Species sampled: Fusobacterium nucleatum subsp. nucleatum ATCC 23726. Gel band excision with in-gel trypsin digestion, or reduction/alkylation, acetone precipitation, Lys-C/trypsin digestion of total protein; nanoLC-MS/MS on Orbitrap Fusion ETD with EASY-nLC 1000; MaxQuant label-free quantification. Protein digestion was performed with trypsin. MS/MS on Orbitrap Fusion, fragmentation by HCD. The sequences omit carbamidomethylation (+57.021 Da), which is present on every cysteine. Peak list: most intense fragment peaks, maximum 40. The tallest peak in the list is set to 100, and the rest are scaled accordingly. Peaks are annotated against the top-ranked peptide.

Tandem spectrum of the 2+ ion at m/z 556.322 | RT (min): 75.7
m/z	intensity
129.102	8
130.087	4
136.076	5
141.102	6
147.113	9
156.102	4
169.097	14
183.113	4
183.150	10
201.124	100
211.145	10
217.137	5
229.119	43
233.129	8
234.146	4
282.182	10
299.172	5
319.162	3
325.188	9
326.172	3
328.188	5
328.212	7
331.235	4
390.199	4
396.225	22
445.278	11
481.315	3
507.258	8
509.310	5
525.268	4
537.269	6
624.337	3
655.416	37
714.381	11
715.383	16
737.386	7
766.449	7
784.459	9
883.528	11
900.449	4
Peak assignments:
147.11: y1 +K
331.24: y3 +AI
445.28: y4 +N
655.42: y6 +PI
328.21: y6^2+
784.46: y7 +E
883.53: y8 +V
229.12: b2 +DI
328.19: b3 +V
129.10: y1-H2O
130.09: y1-NH3
766.45: y7-H2O
201.12: a2
299.17: INA internal
325.19: PIN internal
326.17: VEP internal
396.23: PINA internal
509.31: PINAI internal
Best match: DIVEPINAIK [99%]
PTMs: none; Elemental formula: C50H86N12O16; Calculated monoisotopic mass: 1110.6285 Da; Intensity explained: 67%; Bonds covered: 6 of 9; Protein match: Pyruvate synthase (nifJ, D5RDA3); Residues: 653-662; Protein's organism: Fusobacterium nucleatum; Measured neutral mass: 1110.629 Da
Apparently also in the isolation window: IPYTVFAGDK, 2+, precursor 555.80. Ions: b2 211.15, y3 319.16, y4 390.20, y5 537.27, y7 737.39, y8 900.45